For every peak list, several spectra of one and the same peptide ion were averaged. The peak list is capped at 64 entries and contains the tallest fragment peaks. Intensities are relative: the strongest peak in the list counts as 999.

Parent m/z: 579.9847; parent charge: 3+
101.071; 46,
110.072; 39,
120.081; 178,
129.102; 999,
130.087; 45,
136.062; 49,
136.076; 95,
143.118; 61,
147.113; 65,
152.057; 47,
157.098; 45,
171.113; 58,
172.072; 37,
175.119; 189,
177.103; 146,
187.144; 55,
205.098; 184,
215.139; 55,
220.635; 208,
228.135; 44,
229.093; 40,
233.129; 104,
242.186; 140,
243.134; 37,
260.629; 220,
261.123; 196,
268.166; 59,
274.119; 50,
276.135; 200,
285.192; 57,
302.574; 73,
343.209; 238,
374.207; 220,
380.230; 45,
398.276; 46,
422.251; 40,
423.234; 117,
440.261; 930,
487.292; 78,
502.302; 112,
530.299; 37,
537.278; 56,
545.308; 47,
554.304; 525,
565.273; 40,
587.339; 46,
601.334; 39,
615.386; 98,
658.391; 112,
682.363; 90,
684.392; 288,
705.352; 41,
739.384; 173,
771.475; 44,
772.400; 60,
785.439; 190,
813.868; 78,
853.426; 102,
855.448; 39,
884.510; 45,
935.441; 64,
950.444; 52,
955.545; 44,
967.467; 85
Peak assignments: 175.119 -> y1; 343.209 -> y3; 440.261 -> y4; 220.635 -> y4(2+); 554.304 -> y5; 682.363 -> y6; 739.384 -> y7; 853.426 -> y8; 967.467 -> y9; 242.186 -> b2; 545.308 -> b4; 658.391 -> b5; 771.475 -> b6; 422.251 -> y4-H2O; 423.234 -> y4-NH3; 537.278 -> y5-NH3; 950.444 -> y9-NH3; 530.299 -> int PY[Carbamyl]LL; 101.071 -> imm. Q; 136.076 -> imm. Y
Candidate: IKPY[Carbamyl]LLNNGQNPPAR
Chance of being right: 99%
PTMs: carbamylation on Y4 | Chemical formula: C77H124N24O22 | Calculated monoisotopic mass: 1736.9322 Da | Explained intensity: 41% | Species: Escherichia coli

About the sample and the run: The material is from Escherichia coli. Fragmentation method: HCD.